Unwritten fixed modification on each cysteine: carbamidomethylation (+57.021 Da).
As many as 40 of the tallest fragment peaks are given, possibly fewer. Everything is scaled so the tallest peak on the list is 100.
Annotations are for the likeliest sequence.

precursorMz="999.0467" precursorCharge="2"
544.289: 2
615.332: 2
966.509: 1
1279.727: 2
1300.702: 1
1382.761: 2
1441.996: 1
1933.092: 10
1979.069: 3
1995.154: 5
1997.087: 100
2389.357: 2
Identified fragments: y4 (544.289); y8 (966.509); y11 +LFR (1382.761); b6 (615.332); precursor (1997.087)
Peptide: LTTLADLFRPPIDLM(+15.99)HK, weak
Precursor neutral mass: 1996.079 Da

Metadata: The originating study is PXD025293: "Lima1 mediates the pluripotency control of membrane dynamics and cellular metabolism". Origin (species): Mus musculus. Proteolytic enzyme: trypsin. The experiment used timsTOF Pro as its mass spectrometer. Fragment m/z values are singly charged equivalents where a charge could be assigned, and as recorded otherwise.